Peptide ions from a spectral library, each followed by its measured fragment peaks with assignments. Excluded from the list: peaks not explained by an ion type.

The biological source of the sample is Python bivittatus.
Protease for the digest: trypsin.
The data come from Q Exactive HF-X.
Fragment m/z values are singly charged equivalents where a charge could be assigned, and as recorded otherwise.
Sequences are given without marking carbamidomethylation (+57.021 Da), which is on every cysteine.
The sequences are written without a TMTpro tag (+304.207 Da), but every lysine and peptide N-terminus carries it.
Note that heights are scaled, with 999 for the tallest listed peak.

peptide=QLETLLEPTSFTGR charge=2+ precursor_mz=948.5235
    120.081=11 <Imm-F>
    158.092=13 <y(1)-NH3>
    175.119=68 <y(1)>
    305.214=68 <intact tag>
    316.162=11 <y(3)-NH3>
    433.273=131 <b(1)>
    480.256=10 <y(4)>
    518.363=13 <a(2)>
    546.357=49 <b(2)>
    567.288=14 <y(5)>
    675.399=65 <b(3)>
    748.361=25 <y(7)-NH3>
    765.389=242 <y(7)>
    776.447=53 <b(4)>
    871.521=14 <b(5)-H2O>
    889.531=61 <b(5)>
    894.432=43 <y(8)>
    1002.616=68 <b(6)>
    1007.516=47 <y(9)>
    1120.601=37 <y(10)>
    1131.658=112 <b(7)>
    1221.647=91 <y(11)>
    1350.690=63 <y(12)>
    1463.775=103 <y(13)>
    1721.925=15 <b(13)>
    1896.048=999 <precursor>
Est. probability: 0.99

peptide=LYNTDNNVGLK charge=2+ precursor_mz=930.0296
    136.076=85 <Imm-Y>
    305.214=513 <intact tag>
    390.304=319 <a(1)>
    418.299=917 <b(1)>
    451.320=897 <y(1)>
    553.368=79 <a(2)>
    564.405=220 <y(2)>
    581.362=337 <b(2)>
    621.426=999 <y(3)>
    695.405=293 <b(3)>
    720.494=245 <y(4)>
    796.454=125 <b(4)>
    834.537=179 <y(5)>
    911.479=523 <b(5)>
    948.581=339 <y(6)>
    1025.521=197 <b(6)>
    1063.608=121 <y(7)>
    1122.539=66 <b(7)-NH3>
    1139.566=495 <b(7)>
    1164.654=149 <y(8)>
    1210.644=106 <a(8)>
    1221.613=89 <b(8)-NH3>
    1238.634=423 <b(8)>
    1278.710=108 <y(9)>
    1295.654=247 <b(9)>
    1380.743=81 <a(10)>
    1408.738=197 <b(10)>
    1441.762=213 <y(10)>
Est. probability: 0.99